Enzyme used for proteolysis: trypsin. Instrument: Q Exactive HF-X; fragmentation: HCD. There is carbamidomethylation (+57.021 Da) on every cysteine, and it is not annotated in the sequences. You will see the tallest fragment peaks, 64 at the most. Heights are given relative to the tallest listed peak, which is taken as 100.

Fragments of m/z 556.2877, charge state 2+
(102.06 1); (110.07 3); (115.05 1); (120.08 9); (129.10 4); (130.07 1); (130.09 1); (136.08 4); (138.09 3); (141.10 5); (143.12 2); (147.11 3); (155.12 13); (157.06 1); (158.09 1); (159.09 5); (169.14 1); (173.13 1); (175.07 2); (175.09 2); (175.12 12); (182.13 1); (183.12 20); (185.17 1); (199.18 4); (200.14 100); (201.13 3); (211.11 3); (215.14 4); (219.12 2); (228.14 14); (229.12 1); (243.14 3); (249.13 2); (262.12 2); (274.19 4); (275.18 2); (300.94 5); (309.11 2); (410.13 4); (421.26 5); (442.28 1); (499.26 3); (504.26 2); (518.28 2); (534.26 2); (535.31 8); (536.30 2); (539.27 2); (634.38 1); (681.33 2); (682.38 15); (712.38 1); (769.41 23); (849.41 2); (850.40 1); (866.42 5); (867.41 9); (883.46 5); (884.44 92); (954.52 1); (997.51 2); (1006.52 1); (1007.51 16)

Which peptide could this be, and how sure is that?
NLN(deam)SFNFVR - 99%

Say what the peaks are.
ion	m/z
y1+	175.12
y2+	274.19
y3+	421.26
y4+	535.31
y5+	682.38
y6+	769.41
y7+	884.44
y8++	499.26
b2+	228.14
y1-NH3+	158.09
y4-NH3+	518.28
y7-H2O+	866.42
y7-NH3+	867.41
b2-NH3+	211.11
a2+	200.14
internal LN(deam)-CO	201.13
internal LN(deam)	229.12
internal FN	262.12
imm(F)	120.08

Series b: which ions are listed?
b2.

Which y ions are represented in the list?
y1, y2, y3, y4, y5, y6, y7 and y8.

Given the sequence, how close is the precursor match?
Against the calculated m/z of 556.2802, the error is +13.5 ppm.

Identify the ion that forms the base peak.
m/z 200.14 is assigned as a2+, that is, the first 2 residues (NL), charge 1+, minus CO.